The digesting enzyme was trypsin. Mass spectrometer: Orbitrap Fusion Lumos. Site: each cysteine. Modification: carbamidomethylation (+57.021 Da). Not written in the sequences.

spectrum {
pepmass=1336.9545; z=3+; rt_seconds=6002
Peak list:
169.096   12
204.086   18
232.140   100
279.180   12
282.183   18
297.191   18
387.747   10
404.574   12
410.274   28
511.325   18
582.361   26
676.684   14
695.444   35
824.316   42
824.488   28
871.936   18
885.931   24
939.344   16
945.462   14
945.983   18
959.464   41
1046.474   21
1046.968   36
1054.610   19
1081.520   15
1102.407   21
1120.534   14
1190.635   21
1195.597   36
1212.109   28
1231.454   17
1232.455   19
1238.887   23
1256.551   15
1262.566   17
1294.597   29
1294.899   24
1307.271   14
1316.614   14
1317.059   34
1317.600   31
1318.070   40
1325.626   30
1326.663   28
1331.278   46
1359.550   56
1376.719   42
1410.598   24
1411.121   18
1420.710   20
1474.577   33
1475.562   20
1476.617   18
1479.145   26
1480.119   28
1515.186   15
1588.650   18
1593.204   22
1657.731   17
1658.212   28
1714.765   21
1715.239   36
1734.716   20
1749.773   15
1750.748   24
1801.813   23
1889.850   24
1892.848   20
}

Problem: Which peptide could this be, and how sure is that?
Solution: KPALTAIEGTAHGEPCHFPFLFLDKEYDECTSDGR
ID confidence: secure, 99%

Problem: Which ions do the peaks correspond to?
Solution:
y_2: 232.140
y_11: 1359.550
p-NH3³⁺: 1331.278
b_14: 1376.719
y_7: 824.316
b_18²⁺: 959.464
y_17²⁺ iso1: 1046.968
b_7: 695.444
y_21²⁺: 1317.059
y_12: 1474.577
b_8: 824.488
b_4: 410.274
b_6: 582.361
b_17²⁺: 885.931
y_27²⁺: 1593.204
y_9: 1102.407
b_12: 1190.635
y_17²⁺: 1046.474
y_14: 1734.716
y_10 iso1: 1232.455
int PAL: 282.183
b_5: 511.325
b_3: 297.191
y_10: 1231.454
y_28²⁺: 1657.731
y_8: 939.344
b_20²⁺: 1081.520
y_30²⁺: 1749.773
int PA: 169.096
b_3-H2O: 279.180